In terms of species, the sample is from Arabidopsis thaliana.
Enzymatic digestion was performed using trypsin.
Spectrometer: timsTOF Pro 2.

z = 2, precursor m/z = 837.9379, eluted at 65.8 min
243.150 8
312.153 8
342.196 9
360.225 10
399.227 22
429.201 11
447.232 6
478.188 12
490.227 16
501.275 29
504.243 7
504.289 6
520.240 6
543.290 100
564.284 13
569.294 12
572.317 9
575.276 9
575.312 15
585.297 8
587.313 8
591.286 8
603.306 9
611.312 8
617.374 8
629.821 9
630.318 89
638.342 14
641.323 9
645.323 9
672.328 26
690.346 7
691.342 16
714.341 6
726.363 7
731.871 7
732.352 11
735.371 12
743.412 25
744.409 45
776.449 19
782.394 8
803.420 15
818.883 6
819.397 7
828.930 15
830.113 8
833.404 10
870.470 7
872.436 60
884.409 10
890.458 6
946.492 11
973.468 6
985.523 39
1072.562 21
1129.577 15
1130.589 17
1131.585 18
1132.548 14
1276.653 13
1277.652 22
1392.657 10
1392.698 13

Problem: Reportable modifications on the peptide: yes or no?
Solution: No, none to report.

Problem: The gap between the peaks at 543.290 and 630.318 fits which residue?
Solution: Measured gap 87.028 versus residue mass 87.032: a match to serine (S).

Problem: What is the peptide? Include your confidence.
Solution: LVADFGSLELSPVDGR
Confidence: very strong

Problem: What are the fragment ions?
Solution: 312.15 int(PVD), 399.23 b4, 429.20 y4-NH3, 543.29 y5, 585.30 b6-H2O, 603.31 b6, 629.82 y12-H2O++, 630.32 y6, 672.33 b7-H2O, 690.35 b7, 731.87 y14++, 743.41 y7, 803.42 b8, 828.93 parent-H2O++, 872.44 y8, 985.52 y9, 1072.56 y10, 1129.58 y11, 1130.59 y11 iso1, 1131.59 y11 iso2, 1276.65 y12